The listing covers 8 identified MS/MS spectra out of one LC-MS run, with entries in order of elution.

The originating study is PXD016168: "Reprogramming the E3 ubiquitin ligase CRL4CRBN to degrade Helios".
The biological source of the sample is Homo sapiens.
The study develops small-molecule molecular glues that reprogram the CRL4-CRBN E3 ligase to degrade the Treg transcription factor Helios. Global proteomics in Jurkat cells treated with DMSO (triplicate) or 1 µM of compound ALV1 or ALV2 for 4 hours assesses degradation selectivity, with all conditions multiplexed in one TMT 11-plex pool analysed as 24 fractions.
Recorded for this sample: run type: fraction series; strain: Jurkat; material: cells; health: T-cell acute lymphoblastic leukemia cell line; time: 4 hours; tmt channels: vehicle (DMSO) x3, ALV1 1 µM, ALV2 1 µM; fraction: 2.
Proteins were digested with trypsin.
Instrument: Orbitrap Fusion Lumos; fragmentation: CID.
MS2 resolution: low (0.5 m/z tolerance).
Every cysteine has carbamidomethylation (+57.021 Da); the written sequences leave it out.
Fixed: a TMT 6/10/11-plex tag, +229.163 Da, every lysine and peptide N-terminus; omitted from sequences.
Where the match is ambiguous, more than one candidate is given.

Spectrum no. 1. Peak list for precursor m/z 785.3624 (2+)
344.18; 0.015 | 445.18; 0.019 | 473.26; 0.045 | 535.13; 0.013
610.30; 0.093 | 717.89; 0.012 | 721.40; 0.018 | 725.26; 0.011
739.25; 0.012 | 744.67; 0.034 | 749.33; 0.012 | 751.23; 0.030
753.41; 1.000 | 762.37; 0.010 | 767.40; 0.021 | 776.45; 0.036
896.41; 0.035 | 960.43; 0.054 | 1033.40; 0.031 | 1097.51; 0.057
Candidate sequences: {"NEPQM[+15.9949]DSNYAR": "90%"}
Labelled peaks:
610.30,y5
1097.51,y9
960.43,b6
473.26,b2
776.45,parent-H2O^2
344.18,b1

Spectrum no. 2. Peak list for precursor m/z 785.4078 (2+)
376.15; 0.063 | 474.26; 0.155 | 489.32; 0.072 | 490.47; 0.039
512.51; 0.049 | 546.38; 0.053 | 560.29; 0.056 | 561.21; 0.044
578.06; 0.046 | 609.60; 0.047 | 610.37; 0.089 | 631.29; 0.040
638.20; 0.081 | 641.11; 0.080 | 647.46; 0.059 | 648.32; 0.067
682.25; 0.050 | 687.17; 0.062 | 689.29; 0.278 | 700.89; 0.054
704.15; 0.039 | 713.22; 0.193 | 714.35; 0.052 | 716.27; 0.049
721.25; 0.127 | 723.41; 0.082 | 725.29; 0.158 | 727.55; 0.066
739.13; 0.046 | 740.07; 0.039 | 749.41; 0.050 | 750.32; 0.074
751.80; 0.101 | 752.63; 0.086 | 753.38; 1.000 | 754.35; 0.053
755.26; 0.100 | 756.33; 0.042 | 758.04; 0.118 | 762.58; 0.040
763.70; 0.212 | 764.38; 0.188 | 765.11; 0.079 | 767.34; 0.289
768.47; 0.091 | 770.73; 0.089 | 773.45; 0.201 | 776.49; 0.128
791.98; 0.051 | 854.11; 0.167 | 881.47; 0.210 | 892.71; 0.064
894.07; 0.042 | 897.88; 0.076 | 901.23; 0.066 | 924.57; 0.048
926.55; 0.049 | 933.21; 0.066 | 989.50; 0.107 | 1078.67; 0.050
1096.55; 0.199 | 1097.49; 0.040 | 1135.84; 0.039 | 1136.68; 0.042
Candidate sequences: {"EDSQPPTPVSQR": "90%"}
Labelled peaks:
767.34,y7-NH3
689.29,b4
881.47,y8
1096.55,y10
474.26,b2
776.49,parent-H2O^2
489.32,y4
1078.67,y10-H2O
1097.49,y10+i

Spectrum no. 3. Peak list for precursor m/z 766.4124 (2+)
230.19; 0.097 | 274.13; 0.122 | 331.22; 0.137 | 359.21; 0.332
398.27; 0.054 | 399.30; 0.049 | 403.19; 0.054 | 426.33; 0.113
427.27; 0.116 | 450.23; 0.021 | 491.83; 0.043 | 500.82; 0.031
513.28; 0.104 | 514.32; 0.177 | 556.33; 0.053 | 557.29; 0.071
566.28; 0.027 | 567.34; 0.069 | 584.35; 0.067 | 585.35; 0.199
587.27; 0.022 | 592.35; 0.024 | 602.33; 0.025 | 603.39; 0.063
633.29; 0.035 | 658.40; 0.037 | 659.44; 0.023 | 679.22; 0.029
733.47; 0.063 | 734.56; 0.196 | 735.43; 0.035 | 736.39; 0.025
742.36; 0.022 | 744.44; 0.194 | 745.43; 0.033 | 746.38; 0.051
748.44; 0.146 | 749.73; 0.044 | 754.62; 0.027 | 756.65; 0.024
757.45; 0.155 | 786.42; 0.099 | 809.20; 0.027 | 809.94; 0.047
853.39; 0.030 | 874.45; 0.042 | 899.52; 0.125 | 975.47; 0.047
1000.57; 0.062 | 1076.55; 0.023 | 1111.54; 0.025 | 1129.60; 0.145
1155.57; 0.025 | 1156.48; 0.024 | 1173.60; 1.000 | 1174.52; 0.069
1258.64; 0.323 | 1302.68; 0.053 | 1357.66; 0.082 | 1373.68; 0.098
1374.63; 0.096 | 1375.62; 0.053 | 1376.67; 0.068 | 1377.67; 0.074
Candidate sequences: {"EPTTQITEEVR": "99%"}
Labelled peaks:
1173.60,y10
359.21,b1
1258.64,b9
514.32,y4-H2O
757.45,parent-H2O^2
1129.60,b8
331.22,a1
899.52,b6
274.13,y2
786.42,b5
1357.66,b10
557.29,b3
1174.52,y10+i
1000.57,b7
403.19,y3
746.38,y6
975.47,y8
874.45,y7
658.40,b4
633.29,y5
1155.57,y10-H2O
1111.54,b8-H2O
1076.55,y9
587.27,y10^2

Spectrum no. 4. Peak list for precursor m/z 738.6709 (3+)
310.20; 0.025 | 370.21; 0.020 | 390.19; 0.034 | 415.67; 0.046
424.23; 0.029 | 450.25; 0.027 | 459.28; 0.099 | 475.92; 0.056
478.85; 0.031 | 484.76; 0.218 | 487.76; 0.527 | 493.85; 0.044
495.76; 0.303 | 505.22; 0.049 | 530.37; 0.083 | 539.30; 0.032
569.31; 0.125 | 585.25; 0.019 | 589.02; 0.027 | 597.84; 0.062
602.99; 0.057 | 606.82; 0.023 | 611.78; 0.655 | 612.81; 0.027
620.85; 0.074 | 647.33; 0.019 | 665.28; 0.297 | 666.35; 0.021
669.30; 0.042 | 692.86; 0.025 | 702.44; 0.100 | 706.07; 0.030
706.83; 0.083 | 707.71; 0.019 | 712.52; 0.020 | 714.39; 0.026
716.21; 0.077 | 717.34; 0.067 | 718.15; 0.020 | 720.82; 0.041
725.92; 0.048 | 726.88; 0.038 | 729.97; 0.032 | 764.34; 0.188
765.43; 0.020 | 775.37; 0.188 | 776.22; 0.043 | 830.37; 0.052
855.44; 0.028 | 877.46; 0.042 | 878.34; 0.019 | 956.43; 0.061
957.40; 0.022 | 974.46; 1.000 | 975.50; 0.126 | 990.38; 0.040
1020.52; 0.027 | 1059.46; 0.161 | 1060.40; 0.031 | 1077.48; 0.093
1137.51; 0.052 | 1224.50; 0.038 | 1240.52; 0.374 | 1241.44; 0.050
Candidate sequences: {"QTPCNCSYPLVCDSQR": "99%"}
Labelled peaks:
974.46,y8
611.78,b8-H2O^2
487.76,y8^2
1240.52,b8
495.76,b6^2
665.28,y5
764.34,y6
775.37,b11^2
1059.46,b7-H2O
975.50,y8+i
569.31,y9^2
459.28,b2
1077.48,b7
620.85,b8^2
1137.51,y9
830.37,b5
1241.44,b8+i
505.22,y4
725.92,b10^2
669.30,b9^2
877.46,y7
990.38,b6
1224.50,y10
390.19,y3
855.44,b12^2
1020.52,b15^2
692.86,y11^2
666.35,y5+i
765.43,y6+i
878.34,y7+i

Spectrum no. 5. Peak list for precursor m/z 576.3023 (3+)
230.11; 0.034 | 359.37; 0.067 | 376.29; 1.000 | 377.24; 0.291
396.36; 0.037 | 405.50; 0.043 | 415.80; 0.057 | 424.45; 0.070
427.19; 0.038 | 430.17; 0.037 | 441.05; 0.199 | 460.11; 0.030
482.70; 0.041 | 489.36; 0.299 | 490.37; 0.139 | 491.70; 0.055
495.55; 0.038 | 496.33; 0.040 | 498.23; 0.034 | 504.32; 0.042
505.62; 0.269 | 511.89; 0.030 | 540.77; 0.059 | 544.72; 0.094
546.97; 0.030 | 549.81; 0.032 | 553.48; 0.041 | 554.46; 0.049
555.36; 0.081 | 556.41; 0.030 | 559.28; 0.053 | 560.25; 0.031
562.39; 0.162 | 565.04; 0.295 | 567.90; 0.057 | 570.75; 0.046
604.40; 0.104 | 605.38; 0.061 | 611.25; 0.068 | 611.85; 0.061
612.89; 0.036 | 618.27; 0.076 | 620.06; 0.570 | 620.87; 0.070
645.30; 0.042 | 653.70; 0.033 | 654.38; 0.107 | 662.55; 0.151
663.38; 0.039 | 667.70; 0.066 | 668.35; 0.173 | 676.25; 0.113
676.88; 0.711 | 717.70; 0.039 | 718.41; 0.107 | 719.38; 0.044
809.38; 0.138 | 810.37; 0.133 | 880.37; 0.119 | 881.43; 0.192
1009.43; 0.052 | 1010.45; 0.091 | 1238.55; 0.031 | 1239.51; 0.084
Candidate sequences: {"EDTSFAENDIK": "99%"}
Labelled peaks:
376.29,y1
620.06,b9^2
489.36,y2
377.24,y1+i
505.62,b7^2
441.05,b6^2
562.39,b8^2
809.38,b5
880.37,b6
718.41,y4
604.40,y3
424.45,y5^2
1009.43,b7
719.38,y4+i
496.33,b7-H2O^2
1238.55,b9

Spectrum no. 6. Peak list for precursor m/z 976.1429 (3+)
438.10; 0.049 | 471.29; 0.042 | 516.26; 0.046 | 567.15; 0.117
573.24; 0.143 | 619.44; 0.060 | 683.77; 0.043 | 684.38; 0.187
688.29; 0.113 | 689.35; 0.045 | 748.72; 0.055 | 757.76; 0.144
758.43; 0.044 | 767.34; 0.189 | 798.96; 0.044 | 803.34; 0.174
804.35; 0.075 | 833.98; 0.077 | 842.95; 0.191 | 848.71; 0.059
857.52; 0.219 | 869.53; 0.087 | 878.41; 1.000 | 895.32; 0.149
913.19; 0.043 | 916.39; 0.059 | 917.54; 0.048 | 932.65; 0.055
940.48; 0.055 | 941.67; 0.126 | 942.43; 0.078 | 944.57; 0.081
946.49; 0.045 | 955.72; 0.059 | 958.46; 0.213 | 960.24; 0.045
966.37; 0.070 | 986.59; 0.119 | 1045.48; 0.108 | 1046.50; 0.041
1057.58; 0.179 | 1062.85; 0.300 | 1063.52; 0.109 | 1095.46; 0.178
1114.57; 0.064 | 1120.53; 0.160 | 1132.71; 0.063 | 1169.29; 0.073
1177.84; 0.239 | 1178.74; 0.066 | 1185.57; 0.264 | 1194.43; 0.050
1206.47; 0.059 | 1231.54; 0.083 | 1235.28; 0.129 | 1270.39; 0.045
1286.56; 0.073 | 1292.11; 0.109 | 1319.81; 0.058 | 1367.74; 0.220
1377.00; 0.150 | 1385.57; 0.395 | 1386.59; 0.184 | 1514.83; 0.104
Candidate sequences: {"DIDDDLEGEVTEECGKFGAVNR": "99%"}
Labelled peaks:
1062.85,y17^2
1177.84,y19^2
1367.74,b21-H2O^2
803.34,b5
1120.53,y18^2
1377.00,b21^2
573.24,b3
1235.28,y20^2
941.67,y15^2
688.29,b4
1292.11,y21^2
1045.48,b7
1231.54,b9
804.35,b5+i
1132.71,b16^2
619.44,y9^2
916.39,b6
848.71,y13^2
1319.81,b20^2
516.26,y5
689.35,b4+i
1270.39,b19^2
798.96,y12^2
913.19,y14^2
1046.50,b7+i

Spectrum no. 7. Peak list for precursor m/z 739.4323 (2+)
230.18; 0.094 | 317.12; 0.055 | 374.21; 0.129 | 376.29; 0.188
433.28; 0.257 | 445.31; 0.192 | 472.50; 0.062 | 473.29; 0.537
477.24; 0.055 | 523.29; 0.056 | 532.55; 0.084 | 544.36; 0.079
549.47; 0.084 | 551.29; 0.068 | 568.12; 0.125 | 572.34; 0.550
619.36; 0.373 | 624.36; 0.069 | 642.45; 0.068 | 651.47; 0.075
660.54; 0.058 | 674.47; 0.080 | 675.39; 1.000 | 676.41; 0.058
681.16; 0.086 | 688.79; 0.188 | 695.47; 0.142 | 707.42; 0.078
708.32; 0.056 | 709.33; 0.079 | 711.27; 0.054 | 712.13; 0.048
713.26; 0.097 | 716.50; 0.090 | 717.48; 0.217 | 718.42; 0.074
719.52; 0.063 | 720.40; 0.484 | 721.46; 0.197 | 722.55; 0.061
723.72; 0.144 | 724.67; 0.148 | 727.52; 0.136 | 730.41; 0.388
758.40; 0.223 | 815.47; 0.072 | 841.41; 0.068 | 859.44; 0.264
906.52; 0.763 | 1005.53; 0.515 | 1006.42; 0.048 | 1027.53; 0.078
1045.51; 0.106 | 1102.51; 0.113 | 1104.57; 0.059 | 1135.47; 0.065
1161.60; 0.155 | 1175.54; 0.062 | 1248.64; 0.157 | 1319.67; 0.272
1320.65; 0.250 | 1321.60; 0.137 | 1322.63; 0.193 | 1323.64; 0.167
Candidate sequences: {"SGVVWTWGK": "99%"}
Labelled peaks:
906.52,y5
572.34,b4
473.29,b3
1005.53,y6
720.40,y4
730.41,parent-H2O^2
619.36,y3
859.44,b6
433.28,y2
758.40,b5
721.46,y4+i
445.31,a3
376.29,y1
1161.60,y8
374.21,b2
1102.51,b8
1045.51,b7
1027.53,b7-H2O
841.41,b6-H2O
1104.57,y7
317.12,b1
1006.42,y6+i

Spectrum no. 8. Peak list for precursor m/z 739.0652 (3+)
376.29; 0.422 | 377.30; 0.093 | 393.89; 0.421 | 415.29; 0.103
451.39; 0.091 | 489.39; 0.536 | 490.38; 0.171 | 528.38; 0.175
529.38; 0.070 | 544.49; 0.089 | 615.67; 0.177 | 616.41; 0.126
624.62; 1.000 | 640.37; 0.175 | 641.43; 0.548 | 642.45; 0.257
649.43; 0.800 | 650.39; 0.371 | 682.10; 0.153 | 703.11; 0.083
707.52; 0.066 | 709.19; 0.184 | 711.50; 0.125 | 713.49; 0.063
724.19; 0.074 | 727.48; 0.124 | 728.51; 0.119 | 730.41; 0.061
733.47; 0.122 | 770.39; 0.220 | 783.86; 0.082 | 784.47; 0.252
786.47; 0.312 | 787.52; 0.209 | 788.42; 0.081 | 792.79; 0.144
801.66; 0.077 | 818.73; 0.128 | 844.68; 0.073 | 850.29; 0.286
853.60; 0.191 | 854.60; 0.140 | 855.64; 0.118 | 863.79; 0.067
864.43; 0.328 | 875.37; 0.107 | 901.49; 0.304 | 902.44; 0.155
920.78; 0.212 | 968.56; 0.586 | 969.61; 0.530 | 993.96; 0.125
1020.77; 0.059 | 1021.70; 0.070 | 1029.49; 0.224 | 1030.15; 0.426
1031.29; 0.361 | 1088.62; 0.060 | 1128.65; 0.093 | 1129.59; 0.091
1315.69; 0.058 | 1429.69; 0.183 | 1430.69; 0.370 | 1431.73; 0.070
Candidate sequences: {"GQLLVLDCWDHCIK": "99%"}
Labelled peaks:
624.62,y7^2
649.43,y3
968.56,b7
641.43,b4
489.39,y2
376.29,y1
393.89,y4^2
650.39,y3+i
786.47,y4
901.49,y5
642.45,b4+i
920.78,b13^2
853.60,b6
1429.69,b10
528.38,b3
490.38,y2+i
902.44,y5+i
682.10,y8^2
733.47,parent-H2O^3
415.29,b2
1128.65,b8
377.30,y1+i
451.39,y5^2
544.49,y6^2
783.86,b11^2
844.68,y11^2
529.38,b3+i
863.79,b12^2